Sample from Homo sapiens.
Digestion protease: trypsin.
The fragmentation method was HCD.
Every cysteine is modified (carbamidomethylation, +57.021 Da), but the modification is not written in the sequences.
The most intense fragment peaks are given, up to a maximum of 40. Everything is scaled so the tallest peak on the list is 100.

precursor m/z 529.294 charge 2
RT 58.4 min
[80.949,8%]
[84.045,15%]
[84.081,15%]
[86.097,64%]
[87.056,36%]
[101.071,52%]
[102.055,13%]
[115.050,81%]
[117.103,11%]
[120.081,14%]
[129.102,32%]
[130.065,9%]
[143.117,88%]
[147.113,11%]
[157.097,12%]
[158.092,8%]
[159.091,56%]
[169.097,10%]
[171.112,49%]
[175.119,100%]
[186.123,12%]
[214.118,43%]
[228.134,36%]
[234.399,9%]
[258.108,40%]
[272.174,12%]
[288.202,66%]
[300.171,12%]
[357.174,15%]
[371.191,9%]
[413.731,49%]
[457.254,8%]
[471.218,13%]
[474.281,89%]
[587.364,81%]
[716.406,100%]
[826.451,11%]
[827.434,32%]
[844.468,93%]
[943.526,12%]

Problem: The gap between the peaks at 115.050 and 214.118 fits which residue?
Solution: The gap comes to 99.068. The residue that fits is valine (V), residue mass 99.068.

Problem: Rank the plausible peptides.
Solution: {"[+43.0058]-AVQELWLR": "high"}

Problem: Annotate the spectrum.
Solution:
84.045  E-H2O immonium
86.097  L/I immonium
87.056  a1
101.071  Q immonium
102.055  E immonium
115.050  b1
158.092  y1-NH3
159.091  W immonium
175.119  y1
186.123  a2
214.118  b2
228.134  internal VQ
258.108  internal QE
272.174  internal LW-CO
288.202  y2
300.171  internal LW
357.174  internal VQE
371.191  internal QEL
413.731  y6-H2O++
457.254  y3-NH3
471.218  b4
474.281  y3
587.364  y4
716.406  y5
826.451  y6-H2O
827.434  y6-NH3
844.468  y6
943.526  y7

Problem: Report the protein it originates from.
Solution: Enoyl-CoA delta isomerase 1, mitochondrial (ECI1, P42126), residues 127 to 134.